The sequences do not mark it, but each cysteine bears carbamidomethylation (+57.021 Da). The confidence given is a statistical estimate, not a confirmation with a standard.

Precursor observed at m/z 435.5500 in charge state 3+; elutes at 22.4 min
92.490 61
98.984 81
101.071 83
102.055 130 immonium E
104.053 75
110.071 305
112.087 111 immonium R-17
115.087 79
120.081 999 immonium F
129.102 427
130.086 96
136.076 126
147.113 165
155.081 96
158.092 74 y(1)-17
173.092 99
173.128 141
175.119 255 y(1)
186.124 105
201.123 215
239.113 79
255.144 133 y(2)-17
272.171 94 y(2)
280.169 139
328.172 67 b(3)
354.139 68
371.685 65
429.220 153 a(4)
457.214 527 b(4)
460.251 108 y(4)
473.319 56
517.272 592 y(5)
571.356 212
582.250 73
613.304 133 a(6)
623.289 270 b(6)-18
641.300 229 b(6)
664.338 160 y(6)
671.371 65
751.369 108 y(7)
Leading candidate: RGNEPSFGSTPR
Estimated confidence: firm, 99%
Other possibilities: none
Calculated mass: 1303.6269 Da | Error: +1.0 ppm | Share of listed intensity explained: 59% | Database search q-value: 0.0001 | Neutral mass: 1303.628 Da

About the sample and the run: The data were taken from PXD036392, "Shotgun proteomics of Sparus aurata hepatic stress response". Origin (species): Sparus aurata. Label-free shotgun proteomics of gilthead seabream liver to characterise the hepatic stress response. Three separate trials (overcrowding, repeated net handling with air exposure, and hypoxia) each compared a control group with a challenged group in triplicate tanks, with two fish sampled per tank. Sample details: material: liver; trial: net handling; time: 45 days. enzyme=trypsin. The data come from Q Exactive.